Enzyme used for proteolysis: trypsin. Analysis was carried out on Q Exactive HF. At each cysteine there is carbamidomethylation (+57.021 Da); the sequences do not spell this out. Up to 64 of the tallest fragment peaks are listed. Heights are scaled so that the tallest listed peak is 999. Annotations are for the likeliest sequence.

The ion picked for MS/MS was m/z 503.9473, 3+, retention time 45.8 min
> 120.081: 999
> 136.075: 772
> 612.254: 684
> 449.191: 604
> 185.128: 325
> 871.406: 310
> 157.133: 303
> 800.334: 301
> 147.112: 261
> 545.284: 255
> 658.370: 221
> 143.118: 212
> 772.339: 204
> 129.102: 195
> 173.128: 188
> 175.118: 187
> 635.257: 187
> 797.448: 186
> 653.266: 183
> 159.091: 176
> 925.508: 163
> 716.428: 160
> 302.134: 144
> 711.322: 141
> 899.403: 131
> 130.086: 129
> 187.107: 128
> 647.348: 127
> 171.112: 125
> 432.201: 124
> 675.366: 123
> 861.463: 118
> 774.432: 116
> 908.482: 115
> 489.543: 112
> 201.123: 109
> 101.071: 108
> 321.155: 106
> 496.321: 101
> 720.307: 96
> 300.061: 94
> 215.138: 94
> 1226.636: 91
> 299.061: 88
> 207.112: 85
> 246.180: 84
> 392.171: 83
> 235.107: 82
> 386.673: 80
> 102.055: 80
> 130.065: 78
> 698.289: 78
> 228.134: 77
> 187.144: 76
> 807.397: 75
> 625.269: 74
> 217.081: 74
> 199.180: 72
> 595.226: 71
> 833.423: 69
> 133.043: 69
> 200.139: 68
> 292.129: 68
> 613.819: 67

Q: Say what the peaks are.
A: [(101.071, "imm(Q)"), (129.102, "y1-H2O"), (130.086, "y1-NH3"), (147.112, "y1"), (157.133, "a2"), (185.128, "b2"), (246.180, "y2"), (496.321, "y4"), (613.819, "y11^2"), (797.448, "y7"), (908.482, "y8-NH3"), (925.508, "y8"), (1226.636, "y11")]

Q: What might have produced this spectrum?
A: IAVSDVQDSVHLVK
P(correct): 99%
Could also be: none found

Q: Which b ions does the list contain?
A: b2.

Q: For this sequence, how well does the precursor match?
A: The error is +0.1 ppm relative to the theoretical m/z of 503.9472.

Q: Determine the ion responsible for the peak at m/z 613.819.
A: For m/z 613.819, the assignment is y11^2: the last 11 residues (SDVQDSVHLVK), charge 2+.